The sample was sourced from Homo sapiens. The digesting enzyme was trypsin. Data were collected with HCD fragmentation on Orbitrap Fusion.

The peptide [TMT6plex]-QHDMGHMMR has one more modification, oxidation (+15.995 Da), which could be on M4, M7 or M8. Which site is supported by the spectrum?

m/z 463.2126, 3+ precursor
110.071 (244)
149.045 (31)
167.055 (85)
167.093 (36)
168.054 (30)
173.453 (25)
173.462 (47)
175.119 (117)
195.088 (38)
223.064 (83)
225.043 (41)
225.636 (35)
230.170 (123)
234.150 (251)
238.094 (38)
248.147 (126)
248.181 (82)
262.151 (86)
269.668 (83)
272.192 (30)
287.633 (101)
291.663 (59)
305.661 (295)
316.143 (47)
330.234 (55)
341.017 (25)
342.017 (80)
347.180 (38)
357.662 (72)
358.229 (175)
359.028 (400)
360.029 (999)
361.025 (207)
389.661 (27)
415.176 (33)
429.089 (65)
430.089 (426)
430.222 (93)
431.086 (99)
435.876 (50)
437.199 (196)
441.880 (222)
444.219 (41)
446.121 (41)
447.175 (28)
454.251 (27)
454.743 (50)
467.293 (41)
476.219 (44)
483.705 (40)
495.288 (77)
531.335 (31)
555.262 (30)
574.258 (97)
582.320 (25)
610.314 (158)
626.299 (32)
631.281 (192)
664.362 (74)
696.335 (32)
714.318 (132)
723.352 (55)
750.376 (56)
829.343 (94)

Site assignment: M4 ([TMT6plex]-QHDM[Oxidation]GHMMR). y4²⁺ at 287.633, y3 at 437.199 and y5 at 631.281 can be matched with the modification on M4, but not with it on M7. The fragment evidence, y4²⁺ at 287.633, y3 at 437.199 and y5 at 631.281, agrees with M4 but not with M8.

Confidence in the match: very strong, 99%
Ions assigned: 110.071 immonium H, 175.119 y1, 230.170 whole tag, 248.147 b2²⁺, 287.633 y4²⁺, 305.661 b3²⁺, 316.143 y5²⁺, 330.234 a1, 357.662 y6-CH4SO²⁺, 358.229 b1, 389.661 y6²⁺, 415.176 y7-CH4SO²⁺, 437.199 y3, 441.880 precursor-CH4SO³⁺, 447.175 y7²⁺, 467.293 a2, 476.219 b6²⁺, 495.288 b2, 574.258 y4, 582.320 a3, 610.314 b3, 631.281 y5, 714.318 y6-CH4SO, 750.376 b5-CH4SO, 829.343 y7-CH4SO